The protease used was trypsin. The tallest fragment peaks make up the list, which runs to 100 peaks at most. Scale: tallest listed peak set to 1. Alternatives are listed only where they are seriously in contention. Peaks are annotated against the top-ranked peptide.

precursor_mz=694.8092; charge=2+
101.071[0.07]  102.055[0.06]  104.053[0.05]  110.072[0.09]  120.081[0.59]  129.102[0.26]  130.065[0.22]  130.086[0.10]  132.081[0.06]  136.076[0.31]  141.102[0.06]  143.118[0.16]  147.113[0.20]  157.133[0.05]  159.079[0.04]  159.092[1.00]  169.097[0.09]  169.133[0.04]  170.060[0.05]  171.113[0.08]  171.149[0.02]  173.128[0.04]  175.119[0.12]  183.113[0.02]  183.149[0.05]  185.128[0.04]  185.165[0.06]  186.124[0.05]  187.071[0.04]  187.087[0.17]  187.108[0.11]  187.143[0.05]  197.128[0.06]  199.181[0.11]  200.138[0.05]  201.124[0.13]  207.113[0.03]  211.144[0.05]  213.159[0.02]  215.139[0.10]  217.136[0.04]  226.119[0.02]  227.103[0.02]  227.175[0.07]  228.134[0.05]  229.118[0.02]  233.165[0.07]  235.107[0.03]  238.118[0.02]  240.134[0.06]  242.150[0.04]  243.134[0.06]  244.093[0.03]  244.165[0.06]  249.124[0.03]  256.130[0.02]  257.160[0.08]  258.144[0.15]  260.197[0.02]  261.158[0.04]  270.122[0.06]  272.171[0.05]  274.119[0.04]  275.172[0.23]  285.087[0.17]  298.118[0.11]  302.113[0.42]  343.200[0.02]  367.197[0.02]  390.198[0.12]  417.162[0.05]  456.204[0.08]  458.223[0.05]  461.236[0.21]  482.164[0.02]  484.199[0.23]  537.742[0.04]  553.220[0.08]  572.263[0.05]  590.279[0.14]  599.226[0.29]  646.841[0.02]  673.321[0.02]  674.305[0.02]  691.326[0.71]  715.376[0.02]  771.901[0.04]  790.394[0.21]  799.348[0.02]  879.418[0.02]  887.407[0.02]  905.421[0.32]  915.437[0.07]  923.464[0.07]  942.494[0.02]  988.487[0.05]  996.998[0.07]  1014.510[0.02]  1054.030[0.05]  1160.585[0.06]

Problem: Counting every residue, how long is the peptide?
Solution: Residues: 11.

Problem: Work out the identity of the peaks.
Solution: y1 = 147.11, y2 = 275.17, y3 = 390.20, y4 = 461.24, y5 = 590.28, y6 = 691.33, y7 = 790.39, y8 = 905.42, b2 = 298.12, b3 = 484.20, b4 = 599.23, b6 = 799.35, y1-H2O = 129.10, y1-NH3 = 130.09, y2-H2O = 257.16, y2-NH3 = 258.14, y5-H2O = 572.26, y6-H2O = 673.32, y6-NH3 = 674.31, y8-H2O = 887.41, y9-NH3++ = 537.74, a2 = 270.12, a3 = 456.20, int. VT-CO = 173.13, int. VT-H2O = 183.11, int. AD = 187.07, int. VT = 201.12, int. DQ = 244.09, int. WD-CO = 274.12, int. WD = 302.11, int. TEAD = 417.16, Imm-Q = 101.07, Imm-E = 102.06, Imm-W = 159.09

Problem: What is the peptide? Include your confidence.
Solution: {"(pyro)-QWWDVTEADQK": "99%"}

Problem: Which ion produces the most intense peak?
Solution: m/z 159.092 is labelled Imm-W, which refers to the immonium ion of tryptophan.